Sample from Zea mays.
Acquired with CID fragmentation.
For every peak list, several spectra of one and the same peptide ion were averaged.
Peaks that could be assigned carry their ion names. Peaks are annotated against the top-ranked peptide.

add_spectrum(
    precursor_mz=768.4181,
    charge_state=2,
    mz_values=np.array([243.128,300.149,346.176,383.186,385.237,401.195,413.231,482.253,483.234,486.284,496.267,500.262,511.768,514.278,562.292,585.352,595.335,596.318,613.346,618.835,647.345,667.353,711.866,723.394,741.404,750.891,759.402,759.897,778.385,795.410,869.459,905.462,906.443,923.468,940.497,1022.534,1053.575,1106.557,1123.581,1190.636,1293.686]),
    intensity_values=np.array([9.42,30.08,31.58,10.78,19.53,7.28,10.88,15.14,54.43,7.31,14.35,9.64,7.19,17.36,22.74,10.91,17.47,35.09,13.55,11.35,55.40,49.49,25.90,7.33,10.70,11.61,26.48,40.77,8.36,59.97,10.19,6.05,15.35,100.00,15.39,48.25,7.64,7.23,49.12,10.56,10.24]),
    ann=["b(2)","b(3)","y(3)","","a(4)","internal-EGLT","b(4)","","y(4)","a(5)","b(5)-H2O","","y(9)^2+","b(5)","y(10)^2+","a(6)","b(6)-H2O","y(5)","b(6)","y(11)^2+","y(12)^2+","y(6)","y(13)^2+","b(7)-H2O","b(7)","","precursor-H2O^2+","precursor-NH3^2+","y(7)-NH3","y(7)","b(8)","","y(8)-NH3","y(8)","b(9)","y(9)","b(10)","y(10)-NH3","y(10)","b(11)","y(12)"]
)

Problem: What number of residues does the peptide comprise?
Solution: It has 14 residues.

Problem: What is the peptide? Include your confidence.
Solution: LEGLTVQQALHGNR
P(correct): 99%
Lower-ranked matches: -

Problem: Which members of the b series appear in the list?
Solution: b2, b3, b4, b5, b6, b7, b8, b9, b10 and b11.

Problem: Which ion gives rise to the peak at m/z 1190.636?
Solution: Peak at m/z 1190.636, assigned b(11): the first 11 residues (LEGLTVQQALH), charge 1+.

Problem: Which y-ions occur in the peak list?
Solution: y3, y4, y5, y6, y7, y8, y9, y10, y11, y12 and y13.